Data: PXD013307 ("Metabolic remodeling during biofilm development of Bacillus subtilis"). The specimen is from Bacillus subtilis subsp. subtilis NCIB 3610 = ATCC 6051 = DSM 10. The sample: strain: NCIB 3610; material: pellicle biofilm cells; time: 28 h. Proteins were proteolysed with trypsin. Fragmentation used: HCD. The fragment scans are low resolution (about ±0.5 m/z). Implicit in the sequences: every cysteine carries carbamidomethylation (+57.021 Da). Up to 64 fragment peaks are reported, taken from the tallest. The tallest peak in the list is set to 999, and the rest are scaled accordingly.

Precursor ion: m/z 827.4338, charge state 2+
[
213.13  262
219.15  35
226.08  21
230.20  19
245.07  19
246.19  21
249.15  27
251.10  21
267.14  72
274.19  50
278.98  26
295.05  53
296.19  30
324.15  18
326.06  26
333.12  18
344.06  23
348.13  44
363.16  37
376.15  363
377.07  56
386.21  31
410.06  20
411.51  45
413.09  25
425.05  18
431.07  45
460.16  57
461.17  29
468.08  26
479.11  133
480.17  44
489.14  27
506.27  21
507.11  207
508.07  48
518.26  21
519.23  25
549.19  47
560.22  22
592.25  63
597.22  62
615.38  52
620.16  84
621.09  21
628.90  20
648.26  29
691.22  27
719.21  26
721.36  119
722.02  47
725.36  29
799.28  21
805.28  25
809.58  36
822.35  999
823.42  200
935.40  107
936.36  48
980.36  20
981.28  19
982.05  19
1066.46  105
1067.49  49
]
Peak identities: b2 at 213.13, y2 at 274.19, y3 at 460.16, a5 at 560.22, y4 at 597.22, b6 at 719.21, y11 2+ at 721.36, y5 at 725.36, y6-NH3 at 805.28, y6 at 822.35, y6 isotope at 823.42, y7 at 935.40, y7 isotope at 936.36, y8 at 1066.46, y8 isotope at 1067.49
Potential peptides:
* VLPDYMIPQHWVR	0.99
PTMs: none
Formula: C78H116N20O18S
Calculated mass: 1652.8497 Da
Error: +2.0 ppm
Intensity explained: 50%
Bond coverage: 8 of 12
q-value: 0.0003
Taxon: Bacillus subtilis